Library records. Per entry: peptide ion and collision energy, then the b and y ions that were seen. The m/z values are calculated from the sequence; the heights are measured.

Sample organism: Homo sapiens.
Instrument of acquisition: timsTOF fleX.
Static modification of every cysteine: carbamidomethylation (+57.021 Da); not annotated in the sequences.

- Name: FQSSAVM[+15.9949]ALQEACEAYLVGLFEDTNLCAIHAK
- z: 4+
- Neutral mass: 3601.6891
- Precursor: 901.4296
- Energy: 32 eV
# m/e  Abund  annotation
571.78  70  y10^2
620.30  40  b6
766.38  64  y13^2
767.34  37  b7
794.89  100  y14^2
838.38  27  b8
844.43  22  y15^2
951.46  72  b9
982.50  17  y17^2
1018.02  57  y18^2
1082.54  39  y19^2
1198.07  61  y21^2
1262.60  24  y22^2
1326.63  23  y23^2
//

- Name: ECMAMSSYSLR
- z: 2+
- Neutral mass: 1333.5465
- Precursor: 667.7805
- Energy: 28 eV
# m/e  Abund  annotation
290.08  45  b2
375.24  45  y3
421.12  35  b3
492.16  55  b4
538.30  37  y4
623.20  34  b5
625.33  49  y5
710.23  18  b6
712.36  100  y6
843.40  35  y7
914.44  40  y8
1045.48  43  y9
//

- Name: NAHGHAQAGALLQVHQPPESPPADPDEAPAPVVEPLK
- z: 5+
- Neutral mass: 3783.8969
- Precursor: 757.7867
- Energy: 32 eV
# m/e  Abund  annotation
391.24  78  y7^2
475.29  87  y9^2
510.81  100  y10^2
514.75  73  b11^2
517.23  43  b5
585.36  47  y5
588.26  55  b6
635.33  85  b13^2
681.37  68  y13^2
684.43  42  y6
684.86  75  b14^2
753.39  87  b15^2
781.48  57  y7
817.42  74  b16^2
852.52  41  y8
865.95  58  b17^2
915.42  26  b10
949.57  44  y9
978.99  50  b19^2
979.49  45  y19^2
1022.51  50  b20^2
1383.15  64  b27^2
1634.85  19  y32^2
//

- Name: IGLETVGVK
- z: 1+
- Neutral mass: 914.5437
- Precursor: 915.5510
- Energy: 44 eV
# m/e  Abund  annotation
303.20  76  y3
402.27  56  y4
413.24  100  b4
503.32  72  y5
514.29  62  b5
670.38  37  b7
745.45  67  y7
769.45  61  b8
//

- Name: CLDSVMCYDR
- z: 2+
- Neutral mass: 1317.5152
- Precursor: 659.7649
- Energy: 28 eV
# m/e  Abund  annotation
274.12  72  b2
290.15  40  y2
389.15  26  b3
453.21  16  y3
476.18  51  b4
613.24  100  y4
706.29  42  b6
744.28  89  y5
843.35  33  y6
866.32  52  b7
930.38  51  y7
1045.41  65  y8
1158.49  23  y9
//

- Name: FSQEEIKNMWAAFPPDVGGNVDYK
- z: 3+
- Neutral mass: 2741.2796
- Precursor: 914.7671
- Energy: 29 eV
# m/e  Abund  annotation
580.78  92  y11^2
654.32  92  y12^2
689.84  68  y13^2
695.34  20  y6
718.34  66  b12^2
734.34  32  b6
791.87  70  b13^2
840.40  74  b14^2
851.43  77  y8
976.47  100  b8
1024.48  86  b18^2
1063.51  39  y10
1107.51  37  b9
1160.56  44  y11
//

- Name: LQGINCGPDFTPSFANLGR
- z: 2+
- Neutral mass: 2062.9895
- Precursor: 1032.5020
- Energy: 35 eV
# m/e  Abund  annotation
412.26  56  b4
526.30  56  b5
686.33  44  b6
955.43  68  b9
962.51  48  y9
1109.57  100  y10
1203.55  28  b11
1378.68  56  y13
//

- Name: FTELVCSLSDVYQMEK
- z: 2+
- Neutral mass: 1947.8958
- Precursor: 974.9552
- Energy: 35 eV
# m/e  Abund  annotation
249.12  73  b2
378.17  45  b3
491.25  47  b4
535.25  67  y4
590.32  100  b5
698.32  29  y5
750.35  67  b6
837.38  42  b7
912.41  63  y7
950.47  49  b8
999.45  59  y8
1112.53  40  y9
1199.56  24  y10
1251.59  29  b11
1359.59  8  y11
1414.66  20  b12
1542.71  10  b13
//

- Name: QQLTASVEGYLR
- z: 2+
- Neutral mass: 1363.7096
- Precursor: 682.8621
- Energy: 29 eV
# m/e  Abund  annotation
288.20  49  y2
508.29  35  y4
637.33  47  y5
736.40  100  y6
823.43  51  y7
894.47  25  y8
995.52  10  y9
1108.60  5  y10
//